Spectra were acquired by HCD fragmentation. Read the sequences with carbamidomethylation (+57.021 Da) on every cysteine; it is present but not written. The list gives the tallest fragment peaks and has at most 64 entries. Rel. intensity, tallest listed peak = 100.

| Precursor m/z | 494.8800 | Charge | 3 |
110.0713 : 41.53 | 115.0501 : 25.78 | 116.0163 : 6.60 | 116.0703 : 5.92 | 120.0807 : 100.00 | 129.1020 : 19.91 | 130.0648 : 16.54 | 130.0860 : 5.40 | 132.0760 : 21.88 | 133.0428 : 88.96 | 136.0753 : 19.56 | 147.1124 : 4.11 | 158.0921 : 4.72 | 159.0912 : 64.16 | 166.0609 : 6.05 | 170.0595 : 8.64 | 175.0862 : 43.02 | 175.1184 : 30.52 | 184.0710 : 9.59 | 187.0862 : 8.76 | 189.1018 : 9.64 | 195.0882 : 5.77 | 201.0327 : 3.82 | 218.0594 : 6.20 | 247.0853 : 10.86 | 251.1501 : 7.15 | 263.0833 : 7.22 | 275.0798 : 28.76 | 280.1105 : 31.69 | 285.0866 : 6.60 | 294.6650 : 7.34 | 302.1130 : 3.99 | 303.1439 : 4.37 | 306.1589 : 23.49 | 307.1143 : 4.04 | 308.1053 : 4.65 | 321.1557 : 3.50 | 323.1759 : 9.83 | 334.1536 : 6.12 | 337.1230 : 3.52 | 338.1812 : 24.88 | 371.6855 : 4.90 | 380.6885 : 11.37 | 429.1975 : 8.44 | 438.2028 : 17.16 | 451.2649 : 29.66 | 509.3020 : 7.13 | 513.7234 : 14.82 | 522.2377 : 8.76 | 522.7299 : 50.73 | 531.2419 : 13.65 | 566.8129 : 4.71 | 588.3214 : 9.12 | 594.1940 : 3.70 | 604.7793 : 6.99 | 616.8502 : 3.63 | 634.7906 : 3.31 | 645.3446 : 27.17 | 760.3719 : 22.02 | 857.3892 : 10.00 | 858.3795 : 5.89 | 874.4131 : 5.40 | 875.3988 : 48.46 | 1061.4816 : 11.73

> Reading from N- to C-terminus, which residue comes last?
That is arginine (R).

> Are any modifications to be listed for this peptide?
Yes, it has deamidation on N7.

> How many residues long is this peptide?
12 residues.

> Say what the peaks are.
immonium H	110.0713
b2	115.0501
immonium F	120.0807
immonium C(cam)	133.0428
immonium Y	136.0753
y1-NH3	158.0921
immonium W	159.0912
y1	175.1184
int. GH	195.0882
int. GC	218.0594
a3	247.0853
int. HL	251.1501
b3	275.0798
int. CF-CO	280.1105
y4++	294.6650
int. WD	302.1130
int. FW-CO	306.1589
int. CF	308.1053
y2-NH3	321.1557
y5++	323.1759
int. FW	334.1536
y2	338.1812
y6++	380.6885
y7-H2O++	429.1975
y7++	438.2028
y3	451.2649
y8-H2O++	522.2377
y8-NH3++	522.7299
y8++	531.2419
y4	588.3214
y9++	604.7793
y5	645.3446
y6	760.3719
y7-H2O	857.3892
y7-NH3	858.3795
y7	875.3988
y8	1061.4816

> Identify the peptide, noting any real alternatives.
{"GGCFWDN(deam)GHLYR": "99%"}

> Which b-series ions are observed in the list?
b2 and b3.